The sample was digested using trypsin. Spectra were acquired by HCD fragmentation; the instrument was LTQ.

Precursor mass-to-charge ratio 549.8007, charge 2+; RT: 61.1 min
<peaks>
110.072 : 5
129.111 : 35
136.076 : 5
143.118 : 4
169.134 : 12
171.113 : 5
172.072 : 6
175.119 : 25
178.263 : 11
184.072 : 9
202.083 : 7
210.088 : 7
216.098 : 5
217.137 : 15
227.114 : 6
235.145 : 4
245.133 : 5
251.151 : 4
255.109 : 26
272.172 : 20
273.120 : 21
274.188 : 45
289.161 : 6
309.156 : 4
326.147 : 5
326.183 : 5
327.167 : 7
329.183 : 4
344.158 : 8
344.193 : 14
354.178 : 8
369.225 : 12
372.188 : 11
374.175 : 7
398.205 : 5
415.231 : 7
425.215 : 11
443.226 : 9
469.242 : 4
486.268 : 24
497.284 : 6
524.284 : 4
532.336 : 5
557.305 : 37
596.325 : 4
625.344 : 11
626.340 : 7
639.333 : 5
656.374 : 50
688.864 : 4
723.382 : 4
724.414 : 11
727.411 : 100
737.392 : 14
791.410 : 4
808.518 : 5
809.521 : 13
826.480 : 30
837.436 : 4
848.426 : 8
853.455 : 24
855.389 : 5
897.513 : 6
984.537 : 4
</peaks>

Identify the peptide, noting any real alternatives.
GGSAVAVAPDVR (prob. 0.99)

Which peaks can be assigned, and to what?
| m/z | ion |
|---|---|
| 143.118 | internal AV-CO |
| 171.113 | internal AV |
| 175.119 | y1 |
| 184.072 | b3-H2O |
| 202.083 | b3 |
| 216.098 | internal GSA |
| 255.109 | b4-H2O |
| 273.120 | b4 |
| 274.188 | y2 |
| 329.183 | internal SAVA |
| 344.193 | a5 |
| 354.178 | b5-H2O |
| 372.188 | b5 |
| 415.231 | a6 |
| 425.215 | b6-H2O |
| 443.226 | b6 |
| 469.242 | y4-NH3 |
| 486.268 | y4 |
| 524.284 | b7-H2O |
| 557.305 | y5 |
| 656.374 | y6 |
| 727.411 | y7 |
| 826.480 | y8 |
| 897.513 | y9 |
Likely interfering peptide: LMEVQQPPR [z=2] - b2 245.133, y2 272.172, y3 369.225, b3 374.175, y4 497.284, y5 625.344, y6 724.414, y7 853.455